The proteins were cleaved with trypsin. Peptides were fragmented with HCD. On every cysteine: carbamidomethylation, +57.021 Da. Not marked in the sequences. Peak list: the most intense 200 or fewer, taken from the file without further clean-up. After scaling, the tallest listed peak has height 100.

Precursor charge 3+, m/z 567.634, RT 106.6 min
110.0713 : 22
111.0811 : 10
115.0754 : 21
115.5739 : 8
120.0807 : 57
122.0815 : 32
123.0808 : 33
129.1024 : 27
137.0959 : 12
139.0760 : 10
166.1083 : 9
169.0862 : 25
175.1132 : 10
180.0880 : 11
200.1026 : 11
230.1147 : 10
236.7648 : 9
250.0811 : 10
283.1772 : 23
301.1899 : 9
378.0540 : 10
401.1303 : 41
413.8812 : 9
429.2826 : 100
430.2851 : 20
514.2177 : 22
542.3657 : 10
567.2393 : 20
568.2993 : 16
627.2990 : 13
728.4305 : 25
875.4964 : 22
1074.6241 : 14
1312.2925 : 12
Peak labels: y4 429.2826; y5 +I 542.3657; y7 +DA 728.4305; y8 +F 875.4964; b3 +(+42.01)-END 401.1303; b4 +L 514.2177; b5 +L 627.2990; y1-18 129.1024; AQ internal 200.1026; PGK internal 283.1772; Imm-F 120.0807; y4 isotope 430.2851
Call: (+42.01)-ENDLLAQFDAIPGKK (90%)
Chemical formula: C76H121N19O25
Theoretical neutral mass: 1699.8781 Da
Share of listed intensity explained: 53%
Cleavages seen: 7 of 14
Order not shown by the fragments: E1-D3, A6-Q7, D9-A10, P12-K15